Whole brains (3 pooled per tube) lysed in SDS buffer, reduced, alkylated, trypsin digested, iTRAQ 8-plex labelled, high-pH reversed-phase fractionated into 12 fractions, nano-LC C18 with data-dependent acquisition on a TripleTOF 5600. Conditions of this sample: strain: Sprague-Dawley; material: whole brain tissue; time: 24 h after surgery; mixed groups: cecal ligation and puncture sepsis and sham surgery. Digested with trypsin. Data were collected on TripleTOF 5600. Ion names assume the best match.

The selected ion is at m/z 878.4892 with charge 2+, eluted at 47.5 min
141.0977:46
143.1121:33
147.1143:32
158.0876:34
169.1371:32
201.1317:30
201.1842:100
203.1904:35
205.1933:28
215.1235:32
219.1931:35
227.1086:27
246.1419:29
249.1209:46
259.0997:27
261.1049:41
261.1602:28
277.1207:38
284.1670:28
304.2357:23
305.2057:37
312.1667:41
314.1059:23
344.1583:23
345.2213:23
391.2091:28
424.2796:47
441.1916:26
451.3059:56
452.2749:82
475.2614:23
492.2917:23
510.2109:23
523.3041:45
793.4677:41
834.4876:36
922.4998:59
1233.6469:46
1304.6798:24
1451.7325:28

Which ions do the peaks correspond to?
345.2213 is y3+; 424.2796 is a1+; 452.2749 is b1+; 475.2614 is y4-NH3+; 492.2917 is y4+; 793.4677 is y7+; 922.4998 is y8+; 1233.6469 is y11+; 1304.6798 is y12+

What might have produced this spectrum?
(itraq8)-FAPVDESITFIGR, 99%

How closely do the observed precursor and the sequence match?
Referenced to the computed m/z of 878.4828, the error is +7.3 ppm.

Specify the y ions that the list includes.
y3, y4, y7, y8, y11 and y12.